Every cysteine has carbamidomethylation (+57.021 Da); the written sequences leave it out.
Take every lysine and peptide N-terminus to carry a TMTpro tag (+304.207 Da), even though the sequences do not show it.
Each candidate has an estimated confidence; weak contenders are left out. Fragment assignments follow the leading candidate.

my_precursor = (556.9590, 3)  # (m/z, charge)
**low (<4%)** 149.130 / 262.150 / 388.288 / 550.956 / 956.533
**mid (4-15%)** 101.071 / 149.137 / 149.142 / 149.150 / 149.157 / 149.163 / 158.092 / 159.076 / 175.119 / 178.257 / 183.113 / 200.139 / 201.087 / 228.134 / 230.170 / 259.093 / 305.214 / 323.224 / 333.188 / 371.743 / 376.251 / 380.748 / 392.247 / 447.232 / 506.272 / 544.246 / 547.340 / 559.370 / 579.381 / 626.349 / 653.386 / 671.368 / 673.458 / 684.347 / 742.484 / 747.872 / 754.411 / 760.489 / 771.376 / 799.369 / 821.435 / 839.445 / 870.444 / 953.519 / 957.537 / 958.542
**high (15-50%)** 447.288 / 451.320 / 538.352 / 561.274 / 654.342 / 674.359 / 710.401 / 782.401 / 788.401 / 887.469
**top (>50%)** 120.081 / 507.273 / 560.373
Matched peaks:
mz,ion
101.071,imm(Q)
120.081,imm(F)
158.092,y_1-NH3
159.076,int. AS
175.119,y_1
200.139,int. QV-CO
228.134,int. QV
262.150,y_2
305.214,intact tag
333.188,y_3
392.247,b_1
447.232,y_4
507.273,b_2
544.246,y_5-NH3
550.956,precursor-H2O^3+
561.274,y_5
626.349,a_3
654.342,b_3
674.359,y_6
771.376,y_7-NH3
782.401,b_4
788.401,y_7
870.444,y_8-NH3
887.469,y_8
Possible peptides: {"SDFQVNLNNASR": 0.99}
Mods: only the fixed ones; Chemical formula: C64[13C]7H114N20[15N]2O24; Calculated mass: 1667.8552 Da; Intensity explained: 55%; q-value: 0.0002; Source protein: Catenin delta-1 (Ctnnd1, P30999); Protein positions: 847-858; Measured neutral mass: 1667.855 Da; Residues the ladder does not order: none
Probably co-isolated: AAIISAEGDSK, charge 3, m/z 557.33; its peaks: b_2 447.288, y_1 451.320, y_2 538.352, b_3 560.373, b_4 673.458, y_4 710.401, b_5 760.489, y_5 839.445

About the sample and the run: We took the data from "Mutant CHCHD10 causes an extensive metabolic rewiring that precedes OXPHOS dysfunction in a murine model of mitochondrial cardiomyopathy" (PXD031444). Biological source: Mus musculus. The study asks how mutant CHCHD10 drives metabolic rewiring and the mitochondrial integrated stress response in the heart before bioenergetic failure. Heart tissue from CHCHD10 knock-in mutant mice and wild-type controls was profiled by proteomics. The sample: material: heart. The proteins had been digested by trypsin. These are HCD spectra acquired on Orbitrap Fusion Lumos.